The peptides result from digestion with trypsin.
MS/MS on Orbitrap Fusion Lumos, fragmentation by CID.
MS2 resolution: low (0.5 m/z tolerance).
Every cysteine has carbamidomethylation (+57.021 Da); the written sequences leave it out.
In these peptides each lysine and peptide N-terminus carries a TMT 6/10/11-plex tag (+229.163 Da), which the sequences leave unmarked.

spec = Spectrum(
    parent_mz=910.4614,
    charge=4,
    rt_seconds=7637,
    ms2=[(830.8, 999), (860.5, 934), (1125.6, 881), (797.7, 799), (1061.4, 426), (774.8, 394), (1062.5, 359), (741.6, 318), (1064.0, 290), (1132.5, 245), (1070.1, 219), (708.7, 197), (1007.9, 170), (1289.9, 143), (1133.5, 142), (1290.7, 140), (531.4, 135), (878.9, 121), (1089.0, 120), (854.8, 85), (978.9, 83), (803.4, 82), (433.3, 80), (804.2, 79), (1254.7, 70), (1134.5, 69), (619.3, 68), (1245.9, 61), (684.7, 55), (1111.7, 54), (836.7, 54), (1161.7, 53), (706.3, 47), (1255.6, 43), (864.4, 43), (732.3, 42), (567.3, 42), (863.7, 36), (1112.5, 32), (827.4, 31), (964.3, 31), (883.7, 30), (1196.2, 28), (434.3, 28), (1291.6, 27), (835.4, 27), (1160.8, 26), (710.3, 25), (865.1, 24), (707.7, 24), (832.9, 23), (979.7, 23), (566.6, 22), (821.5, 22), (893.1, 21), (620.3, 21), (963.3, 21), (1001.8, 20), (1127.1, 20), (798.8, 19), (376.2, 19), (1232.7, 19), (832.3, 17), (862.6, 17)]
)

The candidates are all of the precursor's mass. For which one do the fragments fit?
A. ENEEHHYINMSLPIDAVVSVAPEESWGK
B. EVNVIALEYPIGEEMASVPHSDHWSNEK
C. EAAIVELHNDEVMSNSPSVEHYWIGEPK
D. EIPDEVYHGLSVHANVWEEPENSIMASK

Best fit: A
The b and y ion matches total 24 for A, 8 for B, 4 for C and 7 for D.

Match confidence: 99%
Annotation:
376.2 → y1
433.3 → y2
434.3 → y2 isotope
531.4 → y7++
619.3 → y3
620.3 → y3 isotope
706.3 → y4
708.7 → b16+++
741.6 → b17+++
774.8 → b18+++
803.4 → b19+++
835.4 → y5
860.5 → b21+++
978.9 → b24+++
1061.4 → y7
1062.5 → y7 isotope
1111.7 → b17++
1132.5 → y8
1133.5 → y8 isotope
1289.9 → b21++